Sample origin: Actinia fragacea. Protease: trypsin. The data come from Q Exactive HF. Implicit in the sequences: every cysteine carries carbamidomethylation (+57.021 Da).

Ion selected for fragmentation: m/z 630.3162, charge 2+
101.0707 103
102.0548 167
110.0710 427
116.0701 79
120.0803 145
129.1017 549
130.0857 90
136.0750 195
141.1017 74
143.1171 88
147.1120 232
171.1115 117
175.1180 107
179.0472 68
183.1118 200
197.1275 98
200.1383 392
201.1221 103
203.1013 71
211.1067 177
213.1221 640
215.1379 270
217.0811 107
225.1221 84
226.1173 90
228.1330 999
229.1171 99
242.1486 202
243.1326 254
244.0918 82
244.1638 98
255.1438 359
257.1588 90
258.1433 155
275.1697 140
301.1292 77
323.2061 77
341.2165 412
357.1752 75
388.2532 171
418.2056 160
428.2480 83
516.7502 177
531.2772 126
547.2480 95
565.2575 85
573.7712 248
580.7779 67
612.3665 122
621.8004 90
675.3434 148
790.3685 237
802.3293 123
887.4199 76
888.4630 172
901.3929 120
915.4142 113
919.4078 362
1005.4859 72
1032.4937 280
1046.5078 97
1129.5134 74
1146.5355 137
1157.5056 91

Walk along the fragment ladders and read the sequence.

Precursor m/z 630.3162, charge 2+, neutral mass 1258.618 Da.

The y-ion series, read from the C-terminus, with a start of 19.018 (water plus a proton):
y2 255.1438: +236.1260 = possibly H + V
y3 418.2056: +163.0618 = Y
y4 547.2480: +129.0424 = E
y5 675.3434: +128.0954 = K
y6 790.3685: +115.0251 = D
y7 919.4078: +129.0393 = E
y8 1032.4937: +113.0859 = L/I
y9 1146.5355: +114.0418 = N
Difference between MH+ and the last y ion: 113.09 = L/I

We read the b series from the N-terminus, starting from a proton (1.007):
b2 228.1330: +227.1257 = possibly A + R, or L/I + N, or Q + V
b3 341.2165: +113.0835 = L/I
b? 1005.4859: +664.2694 = a gap of unknown composition
Gap from the last b ion to MH+ - H2O: 236.13 = possibly H + V

These singly charged ions give only part of the sequence: LNLEDKEY(236.1260 Da). L is written for L/I.

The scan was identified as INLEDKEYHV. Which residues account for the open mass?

HV accounts for the 236.1260 gap (calc. 236.127).
Total: 1258.619 Da calculated, 1258.618 Da from the precursor.

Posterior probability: 0.99
Marked peaks: Imm-E = 102.0548, Imm-H = 110.0710, Imm-Y = 136.0750, a2 = 200.1383, b2-NH3 = 211.1067, internal-LE-CO = 215.1379, internal-LE-H2O = 225.1221, b2 = 228.1330, internal-LE = 243.1326, y2 = 255.1438, internal-KE = 258.1433, internal-YH = 301.1292, b3-H2O = 323.2061, b3 = 341.2165, internal-NLE = 357.1752, y3 = 418.2056, y8^2 = 516.7502, y4 = 547.2480, y9-NH3^2 = 565.2575, y9^2 = 573.7712, precursor-NH3^2 = 621.8004, y5 = 675.3434, y6 = 790.3685, y7-H2O = 901.3929, y7 = 919.4078, b8 = 1005.4859, y8 = 1032.4937, y9-NH3 = 1129.5134, y9 = 1146.5355